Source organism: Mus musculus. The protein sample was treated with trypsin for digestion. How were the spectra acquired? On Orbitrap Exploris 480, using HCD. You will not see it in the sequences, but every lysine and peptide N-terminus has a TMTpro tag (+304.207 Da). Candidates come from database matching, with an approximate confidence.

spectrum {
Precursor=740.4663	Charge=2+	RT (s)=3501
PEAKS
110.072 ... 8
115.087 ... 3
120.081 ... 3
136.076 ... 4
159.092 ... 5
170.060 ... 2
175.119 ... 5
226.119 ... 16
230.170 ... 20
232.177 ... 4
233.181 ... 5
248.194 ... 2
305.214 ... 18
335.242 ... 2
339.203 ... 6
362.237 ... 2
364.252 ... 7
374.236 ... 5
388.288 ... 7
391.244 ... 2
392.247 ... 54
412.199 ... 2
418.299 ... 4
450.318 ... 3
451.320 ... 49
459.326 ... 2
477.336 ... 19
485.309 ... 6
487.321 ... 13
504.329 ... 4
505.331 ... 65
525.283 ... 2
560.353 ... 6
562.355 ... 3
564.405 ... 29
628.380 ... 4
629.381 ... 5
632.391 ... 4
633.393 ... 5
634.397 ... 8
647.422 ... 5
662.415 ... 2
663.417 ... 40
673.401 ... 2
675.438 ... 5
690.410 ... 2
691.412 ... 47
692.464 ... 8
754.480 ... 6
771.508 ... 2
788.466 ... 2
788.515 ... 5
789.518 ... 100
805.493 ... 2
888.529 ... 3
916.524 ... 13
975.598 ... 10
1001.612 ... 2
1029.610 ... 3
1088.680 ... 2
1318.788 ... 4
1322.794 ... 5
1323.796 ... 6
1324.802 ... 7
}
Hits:
1) SLWPQIK [99%]
Molecular formula: C58[13C]14H116N12[15N]4O16; Calculated mass: 1478.9106 Da; Precursor error: +5.0 ppm; Matched intensity: 75%; Bond coverage: 6 of 6; From protein: Delta-1-pyrroline-5-carboxylate dehydrogenase, mitochondrial (Aldh4a1, Q8CHT0); Residues: 358-364; Protein's organism: Mus musculus; Precursor neutral mass: 1478.918 Da; Order not fixed by the main ion series: none
Peak identities:
ion	m/z
y4	789.518
b2	505.331
b1	392.247
y1	451.320
b3	691.412
a3	663.417
y2	564.405
a2	477.336
tag ion	305.214
int PQ	226.119
b5	916.524
b2-H2O	487.321
y5	975.598
y3	692.464
a1	364.252
int PQI	339.203
W immonium	159.092
y3-NH3	675.438
b6	1029.610
a5	888.529
int LWPQ	525.283
a6	1001.612
int WPQ	412.199
b4	788.466
y6	1088.680
y4-H2O	771.508
b3-H2O	673.401